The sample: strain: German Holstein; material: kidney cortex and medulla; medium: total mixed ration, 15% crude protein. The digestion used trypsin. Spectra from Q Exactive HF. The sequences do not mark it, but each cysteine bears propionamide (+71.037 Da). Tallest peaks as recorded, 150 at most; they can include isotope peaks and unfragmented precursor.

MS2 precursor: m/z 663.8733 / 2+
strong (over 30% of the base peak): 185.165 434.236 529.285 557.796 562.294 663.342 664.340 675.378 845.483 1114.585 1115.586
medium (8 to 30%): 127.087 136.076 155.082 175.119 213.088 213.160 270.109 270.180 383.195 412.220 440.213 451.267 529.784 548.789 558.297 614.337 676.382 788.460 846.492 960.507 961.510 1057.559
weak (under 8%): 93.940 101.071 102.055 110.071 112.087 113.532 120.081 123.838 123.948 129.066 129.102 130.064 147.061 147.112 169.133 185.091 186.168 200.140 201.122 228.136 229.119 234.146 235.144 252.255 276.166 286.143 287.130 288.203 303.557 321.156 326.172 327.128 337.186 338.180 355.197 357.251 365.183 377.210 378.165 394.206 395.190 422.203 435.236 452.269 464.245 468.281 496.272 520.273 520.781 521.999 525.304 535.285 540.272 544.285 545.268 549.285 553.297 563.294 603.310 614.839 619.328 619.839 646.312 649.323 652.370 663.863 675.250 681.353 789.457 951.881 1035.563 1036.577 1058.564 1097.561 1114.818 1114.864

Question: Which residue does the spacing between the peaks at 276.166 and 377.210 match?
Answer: The residue matching the gap of 101.044 is threonine (T), residue mass 101.048.

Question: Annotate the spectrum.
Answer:
- 175.119: y1
- 276.166: y2
- 377.210: y3
- 434.236: y4
- 562.294: y5
- 675.378: y6
- 788.460: y7
- 845.483: y8
- 960.507: y9
- 1057.559: y10
- 529.285: y10^2
- 1114.585: y11
- 557.796: y11^2
- 614.337: y12^2
- 213.160: b2
- 270.180: b3
- 652.370: b7
- 544.285: y5-H2O
- 545.268: y5-NH3
- 1097.561: y11-NH3
- 548.789: y11-H2O^2
- 464.245: b5-H2O
- 185.165: a2
- 127.087: internal GP-CO
- 155.082: internal GP
- 185.091: internal PD-CO
- 213.088: internal PD
- 270.109: internal GPD
- 327.128: internal GPDG
- 383.195: internal IGPD
- 101.071: imm. Q
- 112.087: imm. R-NH3
- 186.168: a2 13C
- 435.236: y4 13C
- 529.784: y10^2 13C
- 558.297: y11^2 13C
- 563.294: y5 13C
- 614.839: y12^2 13C
- 676.382: y6 13C
- 789.457: y7 13C
- 846.492: y8 13C
- 961.510: y9 13C
- 1058.564: y10 13C
- 1115.586: y11 13C

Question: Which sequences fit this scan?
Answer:
* VIGPDGLLQGTTR (prob. 0.99)

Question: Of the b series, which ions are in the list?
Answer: b2, b3 and b7.